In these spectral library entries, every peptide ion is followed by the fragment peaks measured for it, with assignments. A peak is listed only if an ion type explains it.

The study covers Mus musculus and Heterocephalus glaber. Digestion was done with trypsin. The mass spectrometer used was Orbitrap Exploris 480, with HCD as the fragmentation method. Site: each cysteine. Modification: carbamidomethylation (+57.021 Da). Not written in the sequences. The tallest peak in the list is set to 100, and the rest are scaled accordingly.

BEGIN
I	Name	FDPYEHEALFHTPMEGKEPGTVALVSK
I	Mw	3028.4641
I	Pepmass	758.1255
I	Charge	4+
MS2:
m/z 110.072: 37 immonium H
m/z 120.081: 57 immonium F
m/z 129.102: 47 y(1)-H2O+
m/z 130.086: 16 y(1)-NH3+
m/z 136.076: 41 immonium Y
m/z 147.114: 15 y(1)+
m/z 216.134: 9 y(2)-H2O+
m/z 234.147: 44 y(2)+
m/z 235.108: 35 a(2)+
m/z 263.103: 28 b(2)+
m/z 333.213: 23 y(3)+
m/z 390.166: 16 int PYE
m/z 427.262: 15 y(9)-H2O++
m/z 436.266: 62 y(9)++
m/z 446.297: 15 y(4)+
m/z 517.334: 17 y(5)+
m/z 539.321: 20 int PGTVAL
m/z 543.260: 10 int PMEGK
m/z 672.301: 14 int PMEGKE
m/z 692.600: 17 y(25)++++
m/z 692.856: 29 y(25)++++ iso1
m/z 693.101: 34 y(25)++++ iso2
m/z 693.803: 10 b(11)++
m/z 717.457: 12 y(7)+
m/z 753.868: 11 prec-NH3++++
m/z 771.911: 47 y(15)++
m/z 772.419: 55 y(15)++ iso1
m/z 774.474: 25 y(8)+
m/z 793.397: 11 y(22)+++
m/z 871.524: 100 y(9)+
m/z 1000.570: 14 y(10)+
m/z 1001.571: 17 y(10)+ iso1
m/z 1102.491: 13 b(9)+
END
Estimated probability: 99%

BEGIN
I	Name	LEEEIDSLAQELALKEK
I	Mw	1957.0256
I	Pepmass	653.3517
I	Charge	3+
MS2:
m/z 129.102: 60 y(1)-H2O+
m/z 215.139: 100 a(2)+
m/z 243.133: 50 b(2)+
m/z 372.184: 12 b(3)+
m/z 404.249: 22 y(3)+
m/z 501.226: 15 b(4)+
m/z 517.333: 21 y(4)+
m/z 588.373: 23 y(5)+
m/z 672.873: 15 y(12)++
m/z 701.452: 25 y(6)+
m/z 816.368: 12 b(7)+
m/z 830.502: 24 y(7)+
m/z 941.528: 16 y(8)-NH3+
m/z 958.566: 36 y(8)+
m/z 1029.602: 54 y(9)+
m/z 1142.679: 23 y(10)+
m/z 1229.703: 21 y(11)+
m/z 1344.729: 24 y(12)+
END
Estimated probability: 99%

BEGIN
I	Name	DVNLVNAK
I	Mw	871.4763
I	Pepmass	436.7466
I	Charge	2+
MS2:
m/z 129.103: 15 y(1)-H2O+
m/z 147.113: 8 y(1)+
m/z 187.108: 100 a(2)+
m/z 200.139: 10 y(2)-H2O+
m/z 201.123: 3 y(2)-NH3+
m/z 214.119: 4 int VN
m/z 215.103: 15 b(2)+
m/z 218.149: 8 y(2)+
m/z 228.134: 10 int NL
m/z 285.158: 2 int VNA
m/z 315.166: 9 y(3)-NH3+
m/z 327.204: 11 int VNL
m/z 329.146: 8 b(3)+
m/z 332.194: 27 y(3)+
m/z 414.234: 3 y(4)-NH3+
m/z 424.222: 7 b(4)-H2O+
m/z 431.261: 26 y(4)+
m/z 441.248: 5 int NLVN
m/z 544.345: 13 y(5)+
m/z 641.361: 12 y(6)-NH3+
m/z 658.391: 43 y(6)+
END
Estimated probability: 99%

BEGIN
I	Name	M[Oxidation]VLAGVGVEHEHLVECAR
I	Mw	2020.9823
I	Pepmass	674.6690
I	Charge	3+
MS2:
m/z 110.072: 8 immonium H
m/z 175.120: 12 y(1)+
m/z 183.115: 6 b(2)-CH4SO+
m/z 219.117: 100 a(2)+
m/z 247.111: 49 b(2)+
m/z 285.155: 9 int AGVG
m/z 296.197: 19 b(3)-CH4SO+
m/z 332.197: 6 a(3)+
m/z 360.196: 45 b(3)+
m/z 406.187: 15 y(3)+
m/z 535.231: 14 y(4)+
m/z 575.773: 21 y(9)++
m/z 634.303: 17 y(5)+
m/z 640.296: 14 y(10)++
m/z 689.832: 8 y(11)++
m/z 718.343: 39 y(12)++
m/z 747.383: 25 y(6)+
m/z 767.876: 6 y(13)++
m/z 768.372: 9 y(13)++ iso1
m/z 796.389: 54 y(14)++
m/z 822.904: 5 y(15)-H2O++
m/z 823.398: 10 y(15)-NH3++
m/z 831.905: 70 y(15)++
m/z 884.445: 36 y(7)+
m/z 888.446: 63 y(16)++
m/z 1013.484: 29 y(8)+
m/z 1150.539: 24 y(9)+
m/z 1279.586: 9 y(10)+
END
Estimated probability: 99%

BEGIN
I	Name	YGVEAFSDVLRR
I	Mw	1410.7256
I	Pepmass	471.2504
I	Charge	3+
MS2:
m/z 112.087: 3 immonium R-NH3
m/z 120.081: 11 immonium F
m/z 129.102: 11 int GV-CO
m/z 136.076: 100 immonium Y
m/z 157.097: 7 int GV
m/z 173.092: 3 int EA-CO
m/z 175.119: 14 y(1)+
m/z 191.118: 3 int AF-CO
m/z 193.097: 8 a(2)+
m/z 201.087: 4 int EA
m/z 201.124: 4 int VE-CO
m/z 219.113: 2 int AF
m/z 221.093: 20 b(2)+
m/z 229.119: 4 int VE
m/z 272.191: 16 y(4)++
m/z 286.140: 7 int GVE
m/z 300.156: 2 int VEA
m/z 314.192: 1 y(2)-NH3+
m/z 320.161: 2 b(3)+
m/z 321.190: 1 y(5)-NH3++
m/z 329.700: 1 y(5)++
m/z 331.219: 1 y(2)+
m/z 357.179: 4 int GVEA
m/z 373.219: 5 y(6)++
m/z 427.278: 4 y(3)-NH3+
m/z 446.755: 15 y(7)++
m/z 465.573: 1 prec-NH3+++
m/z 473.271: 2 y(8)-H2O++
m/z 482.273: 52 y(8)++
m/z 526.349: 3 y(4)-NH3+
m/z 537.789: 18 y(9)-H2O++
m/z 543.375: 9 y(4)+
m/z 546.794: 62 y(9)++
m/z 587.323: 1 y(10)-H2O++
m/z 596.328: 28 y(10)++
m/z 615.834: 5 y(11)-H2O++
m/z 624.839: 99 y(11)++
m/z 641.374: 5 y(5)-NH3+
m/z 728.405: 16 y(6)-NH3+
m/z 745.431: 6 y(6)+
m/z 875.471: 7 y(7)-NH3+
m/z 892.506: 3 y(7)+
m/z 946.511: 7 y(8)-NH3+
m/z 963.535: 3 y(8)+
m/z 1075.561: 6 y(9)-NH3+
m/z 1092.579: 4 y(9)+
END
Estimated probability: 99%

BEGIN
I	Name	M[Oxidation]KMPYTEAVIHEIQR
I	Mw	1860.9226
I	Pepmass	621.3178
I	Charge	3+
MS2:
m/z 110.072: 13 immonium H
m/z 136.077: 12 immonium Y
m/z 175.119: 15 y(1)+
m/z 212.140: 31 b(2)-CH4SO+
m/z 231.097: 5 int TE
m/z 233.128: 32 int PY-CO
m/z 259.112: 4 b(2)-NH3+
m/z 261.123: 17 int PY
m/z 276.137: 53 b(2)+
m/z 302.136: 8 int TEA
m/z 303.178: 9 y(2)+
m/z 341.685: 29 y(5)++
m/z 343.181: 23 b(3)-CH4SO+
m/z 362.174: 15 int PYT
m/z 380.197: 6 int IHE
m/z 389.169: 9 b(3)-H2O+
m/z 392.163: 5 int MPY
m/z 398.227: 12 y(6)++
m/z 407.178: 46 b(3)+
m/z 416.261: 19 y(3)+
m/z 440.193: 5 b(7)-H2O++
m/z 449.198: 8 b(7)++
m/z 483.279: 4 y(8)++
m/z 484.711: 5 b(8)++
m/z 545.307: 41 y(4)+
m/z 547.804: 6 y(9)++
m/z 562.252: 16 int PYTEA
m/z 598.328: 15 y(10)++
m/z 661.322: 17 int PYTEAV
m/z 665.335: 7 y(5)-NH3+
m/z 667.303: 6 b(5)+
m/z 679.858: 15 y(11)++
m/z 680.358: 16 y(11)++ iso1
m/z 682.363: 100 y(5)+
m/z 719.378: 13 y(12)-H2O++
m/z 728.385: 80 y(12)++
m/z 768.344: 6 b(6)+
m/z 793.908: 15 y(13)++
m/z 794.405: 20 y(13)++ iso1
m/z 795.447: 76 y(6)+
m/z 894.516: 43 y(7)+
m/z 897.378: 6 b(7)+
m/z 965.556: 33 y(8)+
m/z 968.423: 12 b(8)+
m/z 1067.497: 6 b(9)+
m/z 1094.589: 26 y(9)+
m/z 1178.632: 5 y(10)-NH3+
m/z 1195.648: 40 y(10)+
m/z 1358.709: 11 y(11)+
END
Estimated probability: 99%